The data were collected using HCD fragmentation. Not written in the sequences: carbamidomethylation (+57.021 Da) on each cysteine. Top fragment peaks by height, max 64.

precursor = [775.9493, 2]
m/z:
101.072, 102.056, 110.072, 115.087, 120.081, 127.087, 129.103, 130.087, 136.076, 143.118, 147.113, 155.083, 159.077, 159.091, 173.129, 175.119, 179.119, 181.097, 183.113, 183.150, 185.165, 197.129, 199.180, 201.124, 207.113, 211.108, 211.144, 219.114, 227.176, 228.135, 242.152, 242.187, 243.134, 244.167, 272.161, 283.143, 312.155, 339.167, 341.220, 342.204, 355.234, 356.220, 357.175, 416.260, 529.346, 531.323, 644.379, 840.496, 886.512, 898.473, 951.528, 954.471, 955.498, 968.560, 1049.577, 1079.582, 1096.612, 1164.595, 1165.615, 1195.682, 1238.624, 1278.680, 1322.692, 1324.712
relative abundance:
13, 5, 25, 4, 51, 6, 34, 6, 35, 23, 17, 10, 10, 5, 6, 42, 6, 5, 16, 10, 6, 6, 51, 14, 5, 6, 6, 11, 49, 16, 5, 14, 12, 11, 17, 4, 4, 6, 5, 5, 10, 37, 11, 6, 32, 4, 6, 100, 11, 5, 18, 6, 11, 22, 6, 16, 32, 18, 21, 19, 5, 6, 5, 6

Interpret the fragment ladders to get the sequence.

Precursor neutral mass is 1549.884 Da (m/z 775.9493, charge state 2+).

Here is the y series, read from the C-terminus and starting from water plus a proton (19.018):
y1 175.119: +156.101 = R
y? 416.260: +241.141 = tentatively L/I + Q, order unknown
y? 529.346: +113.086 = L/I
y? 644.379: +115.033 = D
y? 840.496: +196.117 = tentatively P + V, order unknown
y? 968.560: +128.064 = Q
y? 1096.612: +128.052 = Q
y? 1195.682: +99.070 = V
y? 1324.712: +129.030 = E
Remainder from the last y ion to MH+: 226.18 = a mass that would fit L/I + L/I

b ladder from the N-terminus, baseline proton = 1.007:
b2 227.176: +226.169 = a mass that would fit L/I + L/I
b3 356.220: +129.044 = E

Sequence with mass gaps: [226.169]EVQQ[196.117]DL[241.141]R. Read L as L or I.

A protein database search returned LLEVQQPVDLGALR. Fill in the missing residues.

The gap of 226.169 is LL, calculated 226.168.
The gap of 196.117 is PV, calculated 196.121.
The gap of 241.141 is GAL, calculated 241.143.
Total: 1549.883 Da calculated, 1549.884 Da from the precursor.

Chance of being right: 0.99
Assigned peaks: imm Q = 101.072, imm E = 102.056, y1 = 175.119, PV internal = 197.129, a2 = 199.180, b2 = 227.176, VQ internal = 228.135, LGA internal = 242.152, LE internal = 243.134, PVD internal = 312.155, EVQ-H2O internal = 339.167, LEV internal = 342.204, LGAL internal = 355.234, b3 = 356.220, EVQ internal = 357.175, y4 = 416.260, y5 = 529.346, y6 = 644.379, y8 = 840.496, y9-NH3 = 951.528, y9 = 968.560, y10-NH3 = 1079.582, y10 = 1096.612, y11 = 1195.682, y12 = 1324.712